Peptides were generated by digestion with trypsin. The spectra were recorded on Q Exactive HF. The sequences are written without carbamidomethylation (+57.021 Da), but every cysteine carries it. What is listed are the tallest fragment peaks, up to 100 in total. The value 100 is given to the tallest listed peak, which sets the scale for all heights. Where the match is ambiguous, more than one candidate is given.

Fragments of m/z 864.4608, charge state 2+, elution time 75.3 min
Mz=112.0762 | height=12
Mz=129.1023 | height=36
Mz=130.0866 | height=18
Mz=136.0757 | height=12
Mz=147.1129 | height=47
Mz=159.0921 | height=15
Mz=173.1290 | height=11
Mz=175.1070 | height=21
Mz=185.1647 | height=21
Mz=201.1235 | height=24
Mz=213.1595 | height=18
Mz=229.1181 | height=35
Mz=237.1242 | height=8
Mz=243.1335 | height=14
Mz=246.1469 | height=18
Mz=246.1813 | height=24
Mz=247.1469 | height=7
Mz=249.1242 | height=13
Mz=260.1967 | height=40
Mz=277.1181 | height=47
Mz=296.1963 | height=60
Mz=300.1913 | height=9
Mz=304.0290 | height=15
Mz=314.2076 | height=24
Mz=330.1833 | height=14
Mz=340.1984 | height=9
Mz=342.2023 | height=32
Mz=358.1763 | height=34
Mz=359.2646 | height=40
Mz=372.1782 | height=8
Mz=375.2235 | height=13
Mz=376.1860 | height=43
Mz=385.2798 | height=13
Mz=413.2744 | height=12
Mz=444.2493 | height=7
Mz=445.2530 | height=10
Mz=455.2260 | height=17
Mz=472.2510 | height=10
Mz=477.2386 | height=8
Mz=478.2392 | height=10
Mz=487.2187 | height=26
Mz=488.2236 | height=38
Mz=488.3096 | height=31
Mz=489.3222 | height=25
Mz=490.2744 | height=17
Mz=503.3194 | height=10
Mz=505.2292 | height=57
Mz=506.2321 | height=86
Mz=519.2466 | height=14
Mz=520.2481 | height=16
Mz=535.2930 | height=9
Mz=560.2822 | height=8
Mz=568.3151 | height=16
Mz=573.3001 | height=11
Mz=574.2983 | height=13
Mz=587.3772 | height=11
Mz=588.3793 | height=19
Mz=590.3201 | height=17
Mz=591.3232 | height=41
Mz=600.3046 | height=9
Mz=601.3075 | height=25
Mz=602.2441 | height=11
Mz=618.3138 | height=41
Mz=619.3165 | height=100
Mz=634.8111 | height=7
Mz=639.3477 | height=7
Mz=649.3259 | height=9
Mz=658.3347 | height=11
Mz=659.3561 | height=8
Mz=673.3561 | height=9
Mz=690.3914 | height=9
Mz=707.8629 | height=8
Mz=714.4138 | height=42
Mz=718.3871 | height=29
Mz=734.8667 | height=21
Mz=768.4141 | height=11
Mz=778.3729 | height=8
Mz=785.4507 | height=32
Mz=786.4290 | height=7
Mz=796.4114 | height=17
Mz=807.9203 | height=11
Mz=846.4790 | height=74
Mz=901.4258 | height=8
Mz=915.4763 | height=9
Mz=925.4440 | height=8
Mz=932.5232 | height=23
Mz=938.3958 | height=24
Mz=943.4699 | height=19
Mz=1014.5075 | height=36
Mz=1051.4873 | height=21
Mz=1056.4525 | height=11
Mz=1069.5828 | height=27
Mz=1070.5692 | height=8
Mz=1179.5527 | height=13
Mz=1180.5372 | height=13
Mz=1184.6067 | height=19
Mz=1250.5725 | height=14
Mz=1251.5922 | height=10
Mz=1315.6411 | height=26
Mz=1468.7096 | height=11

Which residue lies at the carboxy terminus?
That is lysine (K).

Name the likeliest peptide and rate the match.
ISLVMDHFAPNKDIK - confident

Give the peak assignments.
y1-18 (129.1023), y1-17 (130.0866), y1 (147.1129), a2 (173.1290), b2 (201.1235), y2 (260.1967), b3-18 (296.1963), int SLV (300.1913), b3 (314.2076), int PNK (340.1984), y3 (375.2235), a4 (385.2798), b4 (413.2744), int PNKD (455.2260), y4 (503.3194), y9^2 (535.2930), y11-18^2 (649.3259), y12^2 (707.8629), y6 (714.4138), b13^2 (734.8667), y7 (785.4507), y14^2 (807.9203), a8 (915.4763), y8 (932.5232), b8 (943.4699), b9 (1014.5075), y9 (1069.5828), y10 (1184.6067), y11 (1315.6411)
Probably co-isolated: VLTYAQLCESTSQAR (2+, m/z 863.93): b2 (213.1595), y7 (778.3729), y8 (938.3958), y9 (1051.4873), y11 (1250.5725)